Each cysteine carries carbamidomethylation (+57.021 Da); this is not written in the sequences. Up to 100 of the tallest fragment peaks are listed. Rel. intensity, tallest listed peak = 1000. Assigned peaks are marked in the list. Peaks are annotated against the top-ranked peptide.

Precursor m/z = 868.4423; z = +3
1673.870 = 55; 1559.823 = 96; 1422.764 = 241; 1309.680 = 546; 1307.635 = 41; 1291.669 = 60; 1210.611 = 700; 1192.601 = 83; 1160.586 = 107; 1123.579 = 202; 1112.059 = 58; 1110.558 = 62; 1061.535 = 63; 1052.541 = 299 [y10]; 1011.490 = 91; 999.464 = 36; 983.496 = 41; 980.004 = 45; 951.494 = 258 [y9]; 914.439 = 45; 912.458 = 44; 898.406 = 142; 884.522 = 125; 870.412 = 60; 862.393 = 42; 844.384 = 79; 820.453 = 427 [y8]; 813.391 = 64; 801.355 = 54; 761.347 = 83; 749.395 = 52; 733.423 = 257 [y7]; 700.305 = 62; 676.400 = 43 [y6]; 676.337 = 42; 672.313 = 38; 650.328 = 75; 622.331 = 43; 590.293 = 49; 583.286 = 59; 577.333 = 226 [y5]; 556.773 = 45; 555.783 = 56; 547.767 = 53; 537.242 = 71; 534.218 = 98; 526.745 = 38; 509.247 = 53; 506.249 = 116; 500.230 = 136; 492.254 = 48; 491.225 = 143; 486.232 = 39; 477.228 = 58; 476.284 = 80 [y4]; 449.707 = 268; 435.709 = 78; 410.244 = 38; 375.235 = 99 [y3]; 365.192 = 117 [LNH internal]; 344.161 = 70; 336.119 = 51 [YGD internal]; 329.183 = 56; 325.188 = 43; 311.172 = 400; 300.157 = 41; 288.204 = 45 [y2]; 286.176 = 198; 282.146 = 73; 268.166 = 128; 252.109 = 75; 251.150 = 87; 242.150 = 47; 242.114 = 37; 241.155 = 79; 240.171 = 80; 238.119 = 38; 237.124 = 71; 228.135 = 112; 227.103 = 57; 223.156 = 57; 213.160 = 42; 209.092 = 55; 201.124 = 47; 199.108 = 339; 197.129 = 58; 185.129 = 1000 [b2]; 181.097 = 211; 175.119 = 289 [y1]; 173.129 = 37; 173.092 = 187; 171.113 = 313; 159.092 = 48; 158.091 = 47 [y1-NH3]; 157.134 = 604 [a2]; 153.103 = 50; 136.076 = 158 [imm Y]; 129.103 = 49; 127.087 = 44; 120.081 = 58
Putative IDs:
1. LAAPSYGDLNHLVSLTMSGVTTSLR, good
Theoretical neutral mass: 2602.3425 Da
Explained intensity: 32%
Cleavages seen: 11 of 24
From protein: Tubulin beta chain (TUBB1, B5LX42)
Position in protein: 217-241
Species: Felis catus
Measured neutral mass: 2602.305 Da
Residues whose order the peaks leave open: L1-A2, A3-L15

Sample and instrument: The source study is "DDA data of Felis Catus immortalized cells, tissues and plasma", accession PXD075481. Species of origin: Felis catus. Experimental condition: material: brain tissue; health: healthy. The protein sample was treated with trypsin for digestion. Peptides were fragmented with HCD and the spectra were recorded on Q Exactive HF.